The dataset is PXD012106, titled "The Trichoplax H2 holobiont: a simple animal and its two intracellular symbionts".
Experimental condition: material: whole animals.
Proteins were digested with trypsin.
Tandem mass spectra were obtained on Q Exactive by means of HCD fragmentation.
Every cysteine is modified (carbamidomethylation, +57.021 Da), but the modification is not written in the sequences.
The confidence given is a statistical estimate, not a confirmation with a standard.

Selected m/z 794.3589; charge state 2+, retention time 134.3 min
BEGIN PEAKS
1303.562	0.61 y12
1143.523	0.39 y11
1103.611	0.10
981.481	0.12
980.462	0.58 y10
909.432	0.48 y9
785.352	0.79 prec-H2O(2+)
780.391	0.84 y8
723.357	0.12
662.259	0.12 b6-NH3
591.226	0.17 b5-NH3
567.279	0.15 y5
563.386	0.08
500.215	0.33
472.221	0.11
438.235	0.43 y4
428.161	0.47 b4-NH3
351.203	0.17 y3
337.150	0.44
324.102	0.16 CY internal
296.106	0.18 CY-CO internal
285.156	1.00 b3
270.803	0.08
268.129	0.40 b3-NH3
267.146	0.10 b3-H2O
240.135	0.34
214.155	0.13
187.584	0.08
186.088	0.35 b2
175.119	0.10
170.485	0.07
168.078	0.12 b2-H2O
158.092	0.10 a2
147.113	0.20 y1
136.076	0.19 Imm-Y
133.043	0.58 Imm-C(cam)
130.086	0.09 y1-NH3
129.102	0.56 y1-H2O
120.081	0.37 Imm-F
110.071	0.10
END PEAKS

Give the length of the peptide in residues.
15 amino acid residues.

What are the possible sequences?
QGVCYAEGGVESGFK 99%